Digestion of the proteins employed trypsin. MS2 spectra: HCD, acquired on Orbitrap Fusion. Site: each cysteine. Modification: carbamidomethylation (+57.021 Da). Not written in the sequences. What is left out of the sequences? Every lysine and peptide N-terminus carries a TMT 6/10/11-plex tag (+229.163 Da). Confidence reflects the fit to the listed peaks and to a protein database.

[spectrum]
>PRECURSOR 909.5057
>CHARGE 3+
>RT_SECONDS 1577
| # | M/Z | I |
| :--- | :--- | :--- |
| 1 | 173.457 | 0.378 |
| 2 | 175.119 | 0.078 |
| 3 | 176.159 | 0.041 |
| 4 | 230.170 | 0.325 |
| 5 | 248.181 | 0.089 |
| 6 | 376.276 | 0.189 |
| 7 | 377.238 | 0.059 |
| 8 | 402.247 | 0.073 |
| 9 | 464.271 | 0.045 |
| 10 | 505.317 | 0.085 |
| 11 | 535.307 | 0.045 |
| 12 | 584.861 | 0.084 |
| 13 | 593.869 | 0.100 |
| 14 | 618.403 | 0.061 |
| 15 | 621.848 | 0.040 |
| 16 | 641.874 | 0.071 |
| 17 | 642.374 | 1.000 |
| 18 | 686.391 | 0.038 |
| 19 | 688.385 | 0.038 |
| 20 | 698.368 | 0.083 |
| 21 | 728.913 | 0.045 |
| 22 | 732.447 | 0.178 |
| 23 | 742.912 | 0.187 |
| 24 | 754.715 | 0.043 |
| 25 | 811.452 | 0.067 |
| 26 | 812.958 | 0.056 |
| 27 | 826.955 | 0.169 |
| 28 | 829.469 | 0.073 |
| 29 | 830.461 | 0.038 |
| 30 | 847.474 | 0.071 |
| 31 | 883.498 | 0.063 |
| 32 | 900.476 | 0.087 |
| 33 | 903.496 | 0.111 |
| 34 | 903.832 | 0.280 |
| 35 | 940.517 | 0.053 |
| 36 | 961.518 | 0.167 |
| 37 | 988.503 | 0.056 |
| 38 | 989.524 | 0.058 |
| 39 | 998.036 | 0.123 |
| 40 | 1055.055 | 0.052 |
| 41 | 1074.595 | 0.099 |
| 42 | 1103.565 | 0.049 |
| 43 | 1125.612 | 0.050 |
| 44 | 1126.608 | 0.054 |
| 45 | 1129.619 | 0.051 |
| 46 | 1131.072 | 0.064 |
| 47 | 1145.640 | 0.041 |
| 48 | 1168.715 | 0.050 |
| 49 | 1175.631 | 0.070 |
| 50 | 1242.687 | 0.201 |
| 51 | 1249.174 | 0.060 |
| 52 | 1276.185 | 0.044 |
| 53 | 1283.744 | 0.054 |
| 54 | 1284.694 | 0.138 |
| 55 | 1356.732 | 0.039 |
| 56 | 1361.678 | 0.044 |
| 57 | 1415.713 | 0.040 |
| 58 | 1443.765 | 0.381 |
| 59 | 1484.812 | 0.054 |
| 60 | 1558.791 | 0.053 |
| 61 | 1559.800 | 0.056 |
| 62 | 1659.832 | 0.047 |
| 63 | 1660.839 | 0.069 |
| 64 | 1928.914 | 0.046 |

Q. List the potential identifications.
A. FSAYIKN(deam)SNPALNDNLEK [secure]

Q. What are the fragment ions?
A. 376.276 [y1]; 505.317 [y2]; 618.403 [y3]; 732.447 [y4]; 847.474 [y5]; 961.518 [y6]; 1074.595 [y7]; 1145.640 [y8]; 1242.687 [y9]; 621.848 [y9^2]; 1356.732 [y10]; 1443.765 [y11]; 1558.791 [y12]; 1175.631 [y17^2]; 377.238 [b1]; 464.271 [b2]; 535.307 [b3]; 698.368 [b4]; 811.452 [b5]; 1168.715 [b6]; 584.861 [b6^2]; 1283.744 [b7]; 642.374 [b7^2]; 1484.812 [b9]; 742.912 [b9^2]; 826.955 [b11^2]; 883.498 [b12^2]; 940.517 [b13^2]; 998.036 [b14^2]; 1055.055 [b15^2]; 829.469 [y5-18]; 989.524 [b14-17^2]; 903.496 [precursor-18^3]; 903.832 [precursor-17^3]; 230.170 [intact tag]; 1559.800 [y12 13C]

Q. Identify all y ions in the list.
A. y1, y2, y3, y4, y5, y6, y7, y8, y9, y10, y11, y12 and y17.

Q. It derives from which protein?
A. Chloride intracellular channel protein 1 (CLIC1, O00299), residues 114 to 131.

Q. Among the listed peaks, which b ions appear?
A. b1, b2, b3, b4, b5, b6, b7, b9, b11, b12, b13, b14 and b15.

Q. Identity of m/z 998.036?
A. m/z 998.036 is assigned as b14^2, that is, the first 14 residues (FSAYIKNSNPALND), charge 2+.